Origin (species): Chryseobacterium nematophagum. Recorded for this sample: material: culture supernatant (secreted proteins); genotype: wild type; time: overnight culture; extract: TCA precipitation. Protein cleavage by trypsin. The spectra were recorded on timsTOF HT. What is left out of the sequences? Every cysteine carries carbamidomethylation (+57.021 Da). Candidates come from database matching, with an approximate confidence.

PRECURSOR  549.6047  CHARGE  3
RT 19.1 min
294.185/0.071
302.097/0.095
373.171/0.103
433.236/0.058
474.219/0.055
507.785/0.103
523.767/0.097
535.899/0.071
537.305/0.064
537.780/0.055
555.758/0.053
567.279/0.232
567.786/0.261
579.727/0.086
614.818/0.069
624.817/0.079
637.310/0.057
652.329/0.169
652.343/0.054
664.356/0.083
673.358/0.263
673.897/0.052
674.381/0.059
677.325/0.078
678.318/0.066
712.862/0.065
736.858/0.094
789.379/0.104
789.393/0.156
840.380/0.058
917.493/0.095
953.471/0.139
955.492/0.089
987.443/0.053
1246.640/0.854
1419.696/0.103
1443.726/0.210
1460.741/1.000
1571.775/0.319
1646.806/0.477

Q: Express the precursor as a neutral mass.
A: A neutral mass of 1645.792 Da follows from (m/z − 1.00728) × 3.

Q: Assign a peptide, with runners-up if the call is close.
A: GEDVISEKHDKDFK [confident]

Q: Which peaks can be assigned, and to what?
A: 294.19: y_2+, 302.10: b_3+, 523.77: y_8++, 537.31: y_4+, 555.76: b_10++, 567.28: y_9++, 567.79: y_9++ isotope, 614.82: y_10-H2O++, 652.33: y_5+, 664.36: y_11-H2O++, 673.36: y_11++, 677.33: b_12++, 789.39: y_6+, 917.49: y_7+, 1246.64: y_10+, 1443.73: y_12-NH3+, 1460.74: y_12+, 1571.78: y_13-H2O+, 1646.81: precursor+

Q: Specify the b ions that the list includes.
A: b3, b10 and b12.

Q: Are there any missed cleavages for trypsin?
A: 2 left uncut: after K8 and K11.